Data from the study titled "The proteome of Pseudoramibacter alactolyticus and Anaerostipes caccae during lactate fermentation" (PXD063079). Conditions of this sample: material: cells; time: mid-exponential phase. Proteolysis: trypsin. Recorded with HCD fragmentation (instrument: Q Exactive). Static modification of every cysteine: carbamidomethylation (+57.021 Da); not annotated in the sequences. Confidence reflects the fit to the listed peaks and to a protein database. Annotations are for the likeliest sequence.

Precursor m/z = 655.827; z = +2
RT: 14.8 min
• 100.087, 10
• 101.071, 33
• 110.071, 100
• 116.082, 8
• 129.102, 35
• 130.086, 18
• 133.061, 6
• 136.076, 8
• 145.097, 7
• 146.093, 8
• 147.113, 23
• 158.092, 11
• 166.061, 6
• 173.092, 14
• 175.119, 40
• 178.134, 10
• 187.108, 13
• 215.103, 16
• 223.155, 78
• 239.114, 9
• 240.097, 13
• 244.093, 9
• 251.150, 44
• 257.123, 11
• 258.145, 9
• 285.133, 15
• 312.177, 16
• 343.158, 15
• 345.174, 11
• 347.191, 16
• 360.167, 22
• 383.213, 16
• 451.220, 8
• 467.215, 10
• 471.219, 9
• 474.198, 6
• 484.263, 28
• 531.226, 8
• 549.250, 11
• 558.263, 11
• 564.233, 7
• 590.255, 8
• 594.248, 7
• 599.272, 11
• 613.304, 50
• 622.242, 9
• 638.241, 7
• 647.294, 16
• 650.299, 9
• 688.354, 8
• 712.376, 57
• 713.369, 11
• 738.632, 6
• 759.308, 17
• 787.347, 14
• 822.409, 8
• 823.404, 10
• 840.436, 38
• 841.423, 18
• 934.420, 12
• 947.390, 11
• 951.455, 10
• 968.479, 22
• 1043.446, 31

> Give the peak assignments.
ion	m/z
y1 +R	175.119
y2 +H	312.177
y3 +A	383.213
y4 +T	484.263
y5 +E	613.304
y6 +V	712.376
y7 +Q	840.436
y8 +Q	968.479
b2 +VD	215.103
b3 +Q	343.158
b4 +Q	471.219
b5 +Q	599.272
y1-NH3	158.092
y7-H2O	822.409
y7-NH3	823.404
y8-NH3	951.455
a2	187.108
internal-TA-CO	145.097
internal-TA	173.092
internal-DQ	244.093
internal-QQ	257.123
imm Q	101.071
imm H	110.071

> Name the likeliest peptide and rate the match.
VDQQQVETAHR
Confidence in the match: very strong

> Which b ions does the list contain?
b2, b3, b4 and b5.